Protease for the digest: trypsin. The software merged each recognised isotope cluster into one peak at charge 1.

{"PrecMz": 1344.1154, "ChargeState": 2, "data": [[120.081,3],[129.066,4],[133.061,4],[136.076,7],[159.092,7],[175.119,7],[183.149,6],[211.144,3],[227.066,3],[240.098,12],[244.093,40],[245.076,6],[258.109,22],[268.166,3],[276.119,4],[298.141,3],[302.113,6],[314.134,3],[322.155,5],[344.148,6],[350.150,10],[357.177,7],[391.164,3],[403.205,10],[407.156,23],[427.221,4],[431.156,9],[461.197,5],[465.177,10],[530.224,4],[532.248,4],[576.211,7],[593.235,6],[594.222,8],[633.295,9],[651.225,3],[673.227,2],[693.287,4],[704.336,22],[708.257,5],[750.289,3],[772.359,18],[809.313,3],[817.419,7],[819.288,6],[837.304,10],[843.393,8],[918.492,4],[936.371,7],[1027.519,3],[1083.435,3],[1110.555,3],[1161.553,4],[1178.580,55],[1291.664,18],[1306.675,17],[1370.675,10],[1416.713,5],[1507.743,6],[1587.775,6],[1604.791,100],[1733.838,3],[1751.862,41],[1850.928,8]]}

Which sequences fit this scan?
DQYWDEVFPSELPYTIATENNR
Posterior probability: 99%

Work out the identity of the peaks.
120.081: immonium F
136.076: immonium Y
159.092: immonium W
175.119: y_1
183.149: internal LP-28
211.144: internal LP
227.066: b_2-17
244.093: b_2
245.076: internal DE
302.113: internal WD
314.134: internal PSE
322.155: internal YW-28
350.150: internal YW
403.205: y_3
407.156: b_3
427.221: internal PSEL
431.156: internal WDE
465.177: internal YWD
530.224: internal WDEV
532.248: y_4
576.211: b_4-17
593.235: b_4
594.222: internal YWDE
633.295: y_5
704.336: y_6
708.257: b_5
809.313: a_6
817.419: y_7
819.288: b_6-18
837.304: b_6
936.371: b_7
1083.435: b_8
1161.553: y_10-17
1178.580: y_10
1291.664: y_11
1507.743: y_13
1587.775: y_14-17
1604.791: y_14
1733.838: y_15-18
1751.862: y_15
1850.928: y_16